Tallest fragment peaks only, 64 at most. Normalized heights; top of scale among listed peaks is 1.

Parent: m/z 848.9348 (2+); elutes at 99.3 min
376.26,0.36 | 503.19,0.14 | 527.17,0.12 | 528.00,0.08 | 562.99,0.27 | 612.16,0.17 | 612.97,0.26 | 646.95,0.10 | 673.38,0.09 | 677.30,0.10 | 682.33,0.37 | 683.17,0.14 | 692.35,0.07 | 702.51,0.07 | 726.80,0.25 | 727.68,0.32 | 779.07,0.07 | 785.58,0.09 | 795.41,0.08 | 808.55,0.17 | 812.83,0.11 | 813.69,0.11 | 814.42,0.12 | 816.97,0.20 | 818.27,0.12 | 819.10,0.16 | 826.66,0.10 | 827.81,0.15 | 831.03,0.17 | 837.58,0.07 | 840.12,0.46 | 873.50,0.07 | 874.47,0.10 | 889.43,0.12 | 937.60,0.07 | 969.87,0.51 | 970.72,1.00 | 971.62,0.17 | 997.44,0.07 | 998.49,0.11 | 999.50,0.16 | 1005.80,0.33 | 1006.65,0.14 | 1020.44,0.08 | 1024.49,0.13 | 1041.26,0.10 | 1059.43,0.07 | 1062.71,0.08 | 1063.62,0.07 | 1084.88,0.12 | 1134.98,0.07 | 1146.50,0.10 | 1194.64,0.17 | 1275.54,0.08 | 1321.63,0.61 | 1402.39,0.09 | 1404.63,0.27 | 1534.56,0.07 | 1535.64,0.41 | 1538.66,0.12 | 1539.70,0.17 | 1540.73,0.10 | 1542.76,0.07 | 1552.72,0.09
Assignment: (tmt)-SGEGISEMWDK(tmt)
Probability correct: 0.99
Calculated mass: 1695.8544 Da; Mass error: +0.4 ppm; Intensity explained: 23%; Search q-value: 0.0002; From protein: Methylmalonic aciduria type A protein, mitochondrial (MMAA, Q8IVH4); Location: 331-341; Precursor neutral mass: 1695.855 Da
Assigned peaks: 376.26 y1, 503.19 b3, 673.38 b5, 677.30 y3, 808.55 y4, 840.12 prec-H2O²⁺, 889.43 b7, 937.60 y5, 1020.44 b8, 1024.49 y6, 1194.64 y8, 1321.63 b10

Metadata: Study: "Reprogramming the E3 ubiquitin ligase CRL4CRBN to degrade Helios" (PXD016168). This sample is of Homo sapiens origin. Experimental condition: run type: fraction series; strain: Jurkat; material: cells; health: T-cell acute lymphoblastic leukemia cell line; time: 4 hours; tmt channels: vehicle (DMSO) x3, ALV1 1 µM, ALV2 1 µM; fraction: 9. Proteolysis was carried out with trypsin. Which instrument and fragmentation? Orbitrap Fusion Lumos and CID. Fragment tolerance: 0.5 m/z.